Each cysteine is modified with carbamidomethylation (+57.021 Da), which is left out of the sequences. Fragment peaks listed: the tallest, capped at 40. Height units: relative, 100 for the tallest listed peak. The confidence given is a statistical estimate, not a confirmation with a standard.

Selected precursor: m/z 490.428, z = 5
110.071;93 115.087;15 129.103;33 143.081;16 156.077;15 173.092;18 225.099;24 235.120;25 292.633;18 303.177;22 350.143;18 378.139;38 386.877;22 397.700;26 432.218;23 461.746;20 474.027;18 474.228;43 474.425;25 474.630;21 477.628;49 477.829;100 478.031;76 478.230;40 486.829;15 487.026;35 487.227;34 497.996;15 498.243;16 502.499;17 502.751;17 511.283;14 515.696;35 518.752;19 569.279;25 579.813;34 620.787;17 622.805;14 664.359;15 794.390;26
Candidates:
#1 (-17.03)-QEHPHTDSDLM(+15.99)HVKPQHEQR	good, 90%
Formula: C102H154N34O35S
Calculated monoisotopic mass: 2447.1037 Da
Intensity explained: 67%
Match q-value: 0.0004
Interpreted peaks: 303.177 = y2, 432.218 = y3, 569.279 = y4, 794.390 = y6, 397.700 = y6^2+, 461.746 = y7^2+, 511.283 = y8^2+, 579.813 = y9^2+, 386.877 = y9^3+, 378.139 = b3, 515.696 = b9^2+, 350.143 = a3, 477.628 = parent-CH4SO^5+, 486.829 = parent-H2O^5+, 487.026 = parent-NH3^5+, 235.120 = int HP, 110.071 = imm(H), 477.829 = parent-CH4SO^5+ iso1, 478.031 = parent-CH4SO^5+ iso2, 478.230 = parent-CH4SO^5+ iso3, 487.227 = parent-NH3^5+ iso1

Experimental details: Conditions of this sample: run type: standard; material: synthetic tryptic peptide pool. MS2 spectra: HCD, acquired on Orbitrap Fusion ETD. The peptides are synthetic standards.